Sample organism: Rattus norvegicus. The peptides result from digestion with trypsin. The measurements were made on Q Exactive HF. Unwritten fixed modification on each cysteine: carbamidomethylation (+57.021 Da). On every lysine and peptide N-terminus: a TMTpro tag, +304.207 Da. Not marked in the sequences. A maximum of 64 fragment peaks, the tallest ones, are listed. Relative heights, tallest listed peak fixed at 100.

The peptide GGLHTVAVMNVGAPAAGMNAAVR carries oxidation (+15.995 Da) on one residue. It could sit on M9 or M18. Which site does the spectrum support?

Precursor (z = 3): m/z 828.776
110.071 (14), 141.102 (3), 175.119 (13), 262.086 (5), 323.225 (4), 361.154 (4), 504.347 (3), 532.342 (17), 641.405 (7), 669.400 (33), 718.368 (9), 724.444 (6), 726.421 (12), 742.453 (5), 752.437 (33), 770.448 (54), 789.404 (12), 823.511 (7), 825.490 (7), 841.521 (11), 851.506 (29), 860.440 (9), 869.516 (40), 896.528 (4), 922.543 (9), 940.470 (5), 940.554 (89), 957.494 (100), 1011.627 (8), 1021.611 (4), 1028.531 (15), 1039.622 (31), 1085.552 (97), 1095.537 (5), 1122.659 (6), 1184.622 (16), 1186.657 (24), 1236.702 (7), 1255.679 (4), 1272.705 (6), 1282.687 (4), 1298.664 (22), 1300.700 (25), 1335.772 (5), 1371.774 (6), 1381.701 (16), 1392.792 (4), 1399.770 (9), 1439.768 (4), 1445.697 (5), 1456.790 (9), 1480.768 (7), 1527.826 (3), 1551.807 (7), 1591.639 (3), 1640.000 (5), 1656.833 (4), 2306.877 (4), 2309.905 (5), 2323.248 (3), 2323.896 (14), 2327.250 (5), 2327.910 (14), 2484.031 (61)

Modification at M9 explains y10 at 957.494, y12 at 1085.552 and b10 at 1300.700; modification at M18 does not. GGLHTVAVM(+15.99)NVGAPAAGMNAAVR, modified at M9.

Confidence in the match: 99%
Fragment assignments: 175.119 y1, 718.368 y7, 789.404 y8, 860.440 y9, 957.494 y10, 1028.531 y11, 1085.552 y12, 1184.622 y13, 1298.664 y14, 1445.697 y15, 532.342 b3, 669.400 b4, 770.448 b5, 869.516 b6, 940.554 b7, 1039.622 b8, 1186.657 b9, 1300.700 b10, 1399.770 b11, 1456.790 b12, 1527.826 b13, 940.470 y10-NH3, 1381.701 y15-CH4SO, 1480.768 y16-CH4SO, 1551.807 y17-CH4SO, 752.437 b5-H2O, 851.506 b6-H2O, 922.543 b7-H2O, 1021.611 b8-H2O, 1122.659 b9-CH4SO, 1236.702 b10-CH4SO, 1282.687 b10-H2O, 1335.772 b11-CH4SO, 1392.792 b12-CH4SO, 1439.768 b12-NH3, 504.347 a3, 641.405 a4, 742.453 a5, 841.521 a6, 1011.627 a8, 1272.705 a10, 1371.774 a11, 262.086 M(+15.99)N internal, 361.154 VM(+15.99)N internal, 110.071 immonium H